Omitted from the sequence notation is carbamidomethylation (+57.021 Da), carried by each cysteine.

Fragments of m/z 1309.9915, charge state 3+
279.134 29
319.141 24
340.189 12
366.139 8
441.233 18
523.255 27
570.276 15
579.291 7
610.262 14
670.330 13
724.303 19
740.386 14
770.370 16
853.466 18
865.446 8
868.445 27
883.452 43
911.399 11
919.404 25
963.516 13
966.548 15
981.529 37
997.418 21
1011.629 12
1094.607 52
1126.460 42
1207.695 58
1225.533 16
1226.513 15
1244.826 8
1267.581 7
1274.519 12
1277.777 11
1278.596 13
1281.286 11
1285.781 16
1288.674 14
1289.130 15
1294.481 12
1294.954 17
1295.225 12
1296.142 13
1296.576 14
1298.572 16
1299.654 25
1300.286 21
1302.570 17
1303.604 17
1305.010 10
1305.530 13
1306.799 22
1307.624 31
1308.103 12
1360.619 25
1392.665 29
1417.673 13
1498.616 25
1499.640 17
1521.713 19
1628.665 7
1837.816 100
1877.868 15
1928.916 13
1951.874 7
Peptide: IIPTLEEGLQLPSPTATSQLPLESDAVECLNYQHY at M+1 (prob. 0.90)
Mods: only the fixed ones
Theoretical neutral mass: 3925.9296 Da
Matched intensity: 41%
Species: Homo sapiens
Precursor neutral mass: 3926.953 Da (M+1 peak)
Stretches of unproven order: I1-G8, P12-L20, P21-E23, S24-D25, C29-L30, Y32-Q33, H34-Y35
Annotation: {"1837.816": "y15", "1207.695": "b11", "1094.607": "b10", "1126.460": "y8", "919.404": "y15++", "1498.616": "y12", "1360.619": "y24++", "319.141": "y2", "997.418": "y7", "724.303": "y5", "441.233": "internal PTLE", "853.466": "b8", "1225.533": "y9", "966.548": "b9", "570.276": "internal PTLEE", "610.262": "y4", "1296.576": "y10", "340.189": "internal PLE"}

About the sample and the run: This sample is of Homo sapiens origin. Sample conditions: material: cell lysate tryptic digest; method: 1D RP UHPLC-MS/MS, 180 min gradient. Method used for fragmentation: HCD.